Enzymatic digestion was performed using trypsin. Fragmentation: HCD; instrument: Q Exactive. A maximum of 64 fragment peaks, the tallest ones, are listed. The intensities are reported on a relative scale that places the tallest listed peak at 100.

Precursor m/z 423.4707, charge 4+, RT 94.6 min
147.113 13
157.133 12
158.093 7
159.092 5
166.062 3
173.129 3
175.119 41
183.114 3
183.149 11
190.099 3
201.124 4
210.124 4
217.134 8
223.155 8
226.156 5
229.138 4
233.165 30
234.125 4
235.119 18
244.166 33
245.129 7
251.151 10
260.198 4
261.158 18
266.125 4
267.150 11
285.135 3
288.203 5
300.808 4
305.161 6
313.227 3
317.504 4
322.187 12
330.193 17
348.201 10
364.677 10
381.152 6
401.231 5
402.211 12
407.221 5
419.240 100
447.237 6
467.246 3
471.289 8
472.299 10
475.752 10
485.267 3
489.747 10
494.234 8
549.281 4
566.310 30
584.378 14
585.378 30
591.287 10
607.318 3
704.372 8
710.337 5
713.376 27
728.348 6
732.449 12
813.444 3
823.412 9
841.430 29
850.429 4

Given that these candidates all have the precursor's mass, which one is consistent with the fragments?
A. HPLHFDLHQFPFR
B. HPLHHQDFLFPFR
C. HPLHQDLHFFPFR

Choice C, HPLHQDLHFFPFR. Matched b and y ions by option: 8 for A, 8 for B and 14 for C.

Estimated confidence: 99%
Fragment ions: 158.093 (y1-NH3); 175.119 (y1); 210.124 (y3++); 217.134 (int. FP-CO); 223.155 (int. LH-CO); 234.125 (b4-H2O++); 235.119 (b2); 245.129 (int. FP); 251.151 (int. LH); 266.125 (int. HQ); 285.135 (int. HF); 305.161 (y2-NH3); 322.187 (y2); 330.193 (b3-H2O); 348.201 (b3); 364.677 (b6++); 381.152 (int. HQD); 401.231 (y3-H2O); 402.211 (y3-NH3); 419.240 (y3); 467.246 (b4-H2O); 485.267 (b4); 489.747 (b8++); 494.234 (int. LHQD); 549.281 (y4-NH3); 566.310 (y4); 591.287 (int. PLHQD); 704.372 (int. PLHQDL); 710.337 (b6-H2O); 713.376 (y5); 728.348 (b6); 823.412 (b7-H2O); 841.430 (b7); 850.429 (y6)